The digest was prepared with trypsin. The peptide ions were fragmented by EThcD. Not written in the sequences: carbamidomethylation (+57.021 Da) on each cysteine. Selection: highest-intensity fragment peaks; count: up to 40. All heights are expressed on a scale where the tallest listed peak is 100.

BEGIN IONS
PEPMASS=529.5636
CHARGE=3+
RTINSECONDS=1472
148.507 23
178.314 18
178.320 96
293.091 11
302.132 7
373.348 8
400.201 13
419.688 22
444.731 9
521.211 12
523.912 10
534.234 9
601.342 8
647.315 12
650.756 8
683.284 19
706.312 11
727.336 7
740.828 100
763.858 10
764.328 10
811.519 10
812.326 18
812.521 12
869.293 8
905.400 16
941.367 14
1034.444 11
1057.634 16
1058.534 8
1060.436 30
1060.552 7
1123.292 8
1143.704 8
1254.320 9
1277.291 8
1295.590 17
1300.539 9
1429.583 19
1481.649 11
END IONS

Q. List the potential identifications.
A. CDQILEEEHEER
Confidence: very strong, 99%
Runners-up: none found

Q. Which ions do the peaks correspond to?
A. 683.284 = z5 | 1429.583 = c11 | 812.326 = z6 | 1295.590 = z10 | 905.400 = c7 | 941.367 = z7 | 647.315 = c5 | 293.091 = c2 | 1034.444 = c8 | 534.234 = c4 | 1300.539 = c10

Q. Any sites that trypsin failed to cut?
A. Count: 0.

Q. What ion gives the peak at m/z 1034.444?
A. The signal at m/z 1034.444 is annotated c8: the first 8 residues (CDQILEEE), charge 1+.